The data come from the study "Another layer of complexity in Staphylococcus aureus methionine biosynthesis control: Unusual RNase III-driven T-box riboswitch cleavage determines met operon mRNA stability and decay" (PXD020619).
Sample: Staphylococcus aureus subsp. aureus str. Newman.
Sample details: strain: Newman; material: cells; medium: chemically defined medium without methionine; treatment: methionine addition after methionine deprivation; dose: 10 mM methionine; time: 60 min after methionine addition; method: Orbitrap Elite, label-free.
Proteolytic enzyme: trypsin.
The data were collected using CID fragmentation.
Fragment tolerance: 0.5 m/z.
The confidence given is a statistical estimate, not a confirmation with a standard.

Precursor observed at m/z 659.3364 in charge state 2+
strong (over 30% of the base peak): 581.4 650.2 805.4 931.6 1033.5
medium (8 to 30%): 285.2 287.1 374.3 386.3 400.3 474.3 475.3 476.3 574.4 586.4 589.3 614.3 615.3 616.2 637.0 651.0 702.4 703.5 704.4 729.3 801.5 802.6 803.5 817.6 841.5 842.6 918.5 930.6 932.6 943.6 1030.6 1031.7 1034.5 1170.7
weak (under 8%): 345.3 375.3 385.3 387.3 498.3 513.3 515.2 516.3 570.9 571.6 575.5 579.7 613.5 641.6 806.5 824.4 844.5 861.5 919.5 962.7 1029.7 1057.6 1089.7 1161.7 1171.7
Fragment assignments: y3 at 345.3, y4 at 474.3, y5 at 589.3, y7 at 805.4, y8 at 918.5, y9 at 1033.5, y10 at 1161.7, y10 2+ at 581.4, b2 at 285.2, b3 at 400.3, b4 at 513.3, b5 at 614.3, b6 at 729.3, b7 at 844.5, precursor-H2O 2+ at 650.2, y7 iso1 at 806.5, y8 iso1 at 919.5, y9 iso1 at 1034.5
Call: (cam)-VKDLTDDELGR - good
Modified residues: carbamidomethylation on the N-terminus
Molecular formula: C54H92N16O22
Theoretical neutral mass: 1316.6572 Da
Precursor mass error: +0.8 ppm
Protein: Small ribosomal subunit protein uS13 (rpsM, A6QJ68)
Position in protein: 45-55
Neutral mass: 1316.658 Da